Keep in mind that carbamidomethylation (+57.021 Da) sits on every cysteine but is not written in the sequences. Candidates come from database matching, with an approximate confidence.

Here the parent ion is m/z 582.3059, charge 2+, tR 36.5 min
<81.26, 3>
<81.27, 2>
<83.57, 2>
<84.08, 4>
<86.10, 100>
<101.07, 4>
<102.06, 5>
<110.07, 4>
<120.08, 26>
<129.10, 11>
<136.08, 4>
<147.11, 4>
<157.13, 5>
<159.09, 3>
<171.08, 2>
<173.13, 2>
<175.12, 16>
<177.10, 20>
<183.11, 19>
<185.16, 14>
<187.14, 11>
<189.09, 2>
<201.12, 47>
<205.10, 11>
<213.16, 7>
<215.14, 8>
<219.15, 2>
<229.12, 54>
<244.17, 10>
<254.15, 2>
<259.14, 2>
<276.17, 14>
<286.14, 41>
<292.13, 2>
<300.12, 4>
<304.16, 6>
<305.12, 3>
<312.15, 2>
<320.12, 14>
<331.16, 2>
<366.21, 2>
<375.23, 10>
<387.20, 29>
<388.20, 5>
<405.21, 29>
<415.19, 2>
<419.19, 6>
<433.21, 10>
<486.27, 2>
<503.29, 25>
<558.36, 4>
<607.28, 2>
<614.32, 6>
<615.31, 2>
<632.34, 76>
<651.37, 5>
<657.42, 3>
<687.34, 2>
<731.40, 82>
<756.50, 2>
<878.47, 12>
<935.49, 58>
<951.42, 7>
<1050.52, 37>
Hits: {"LDGFVEQVTR": "99%"}
Modifications: none
Mass error: -0.9 ppm
From protein: V-type proton ATPase subunit C (PSYICH_LOCUS14409, A0A9P0D8M1)
Organism: Psylliodes chrysocephalus
Precursor neutral mass: 1162.597 Da
Residues the ladder does not order: none
Annotated peaks: 175.12 is y1 +R; 276.17 is y2 +T; 375.23 is y3 +V; 503.29 is y4 +Q; 632.34 is y5 +E; 731.40 is y6 +V; 366.21 is y6^2+; 878.47 is y7 +F; 935.49 is y8 +G; 1050.52 is y9 +D; 229.12 is b2 +LD; 286.14 is b3 +G; 433.21 is b4 +F; 259.14 is y2-NH3; 486.27 is y4-NH3; 614.32 is y5-H2O; 615.31 is y5-NH3; 415.19 is b4-H2O; 201.12 is a2; 405.21 is a4; 177.10 is int(GF-CO); 205.10 is int(GF); 304.16 is int(GFV); 320.12 is int(DGF); 419.19 is int(DGFV); 86.10 is imm(L/I); 101.07 is imm(Q); 102.06 is imm(E); 120.08 is imm(F)

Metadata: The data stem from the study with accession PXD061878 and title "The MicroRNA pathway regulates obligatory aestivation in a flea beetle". Organism(s): Psylliodes chrysocephalus. The sample: material: whole body, adult females (pool of 4). The protease here was trypsin. The fragmentation method was HCD, and the measurements were made on Q Exactive.